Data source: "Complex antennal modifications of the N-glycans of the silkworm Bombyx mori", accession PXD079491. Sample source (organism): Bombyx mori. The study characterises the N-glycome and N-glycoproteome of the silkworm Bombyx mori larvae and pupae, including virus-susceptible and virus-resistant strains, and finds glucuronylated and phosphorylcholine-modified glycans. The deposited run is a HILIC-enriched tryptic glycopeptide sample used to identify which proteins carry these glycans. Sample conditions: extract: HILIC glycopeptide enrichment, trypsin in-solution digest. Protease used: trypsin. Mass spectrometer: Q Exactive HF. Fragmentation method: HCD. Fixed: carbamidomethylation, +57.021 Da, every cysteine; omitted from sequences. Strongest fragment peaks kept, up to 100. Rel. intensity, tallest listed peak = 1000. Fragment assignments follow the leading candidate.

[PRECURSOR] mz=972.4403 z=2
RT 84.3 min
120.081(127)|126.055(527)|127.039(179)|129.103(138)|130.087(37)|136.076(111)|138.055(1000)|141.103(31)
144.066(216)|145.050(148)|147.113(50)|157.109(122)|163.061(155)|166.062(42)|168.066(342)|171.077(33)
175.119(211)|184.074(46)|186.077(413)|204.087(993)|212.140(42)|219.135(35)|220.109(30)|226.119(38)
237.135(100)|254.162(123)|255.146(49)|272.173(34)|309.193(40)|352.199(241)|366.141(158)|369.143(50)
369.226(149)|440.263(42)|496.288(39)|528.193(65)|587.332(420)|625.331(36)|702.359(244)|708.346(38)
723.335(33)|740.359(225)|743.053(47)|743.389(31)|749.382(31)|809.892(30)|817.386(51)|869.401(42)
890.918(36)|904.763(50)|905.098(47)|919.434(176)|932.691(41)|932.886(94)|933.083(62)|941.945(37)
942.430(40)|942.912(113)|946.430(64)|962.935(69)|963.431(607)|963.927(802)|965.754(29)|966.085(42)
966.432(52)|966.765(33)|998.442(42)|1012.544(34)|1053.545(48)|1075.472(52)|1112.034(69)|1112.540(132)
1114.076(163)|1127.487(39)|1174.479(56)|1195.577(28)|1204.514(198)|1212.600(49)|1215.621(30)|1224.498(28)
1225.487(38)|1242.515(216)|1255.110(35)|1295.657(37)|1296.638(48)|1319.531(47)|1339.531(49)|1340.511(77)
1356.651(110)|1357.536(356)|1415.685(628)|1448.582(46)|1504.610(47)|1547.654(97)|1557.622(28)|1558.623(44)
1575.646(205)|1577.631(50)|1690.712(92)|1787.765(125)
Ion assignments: 175.119: y1, 272.173: y2, 369.226: y3, 440.263: y4, 587.332: y5, 702.359: y6, 817.386: y7, 946.430: y8, 1075.472: y9, 1204.514: y10, 1319.531: y11, 1448.582: y12, 1577.631: y13, 1690.712: y14, 1787.765: y15, 254.162: b2, 496.288: b4, 625.331: b5, 740.359: b6, 869.401: b7, 998.442: b8, 1127.487: b9, 1242.515: b10, 1357.536: b11, 1504.610: b12, 1575.646: b13, 157.109: y1-H2O, 255.146: y2-NH3, 352.199: y3-NH3, 237.135: b2-NH3, 723.335: b6-NH3, 1224.498: b10-H2O, 1225.487: b10-NH3, 1339.531: b11-H2O, 1340.511: b11-NH3, 1558.623: b13-NH3, 1547.654: a13, 963.431: prec-H2O^2, 963.927: prec-NH3^2, 120.081: immonium F
Candidate: RPLEEDEEEDDFAPPR
Confidence: almost certain
Lower-ranked matches: -
Theoretical neutral mass: 1942.8545 Da | Explained intensity: 43% | Bonds covered: 15 of 15 | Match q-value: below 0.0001 | Source protein: Cuticle protein (101746215, A0A8R1WLL5)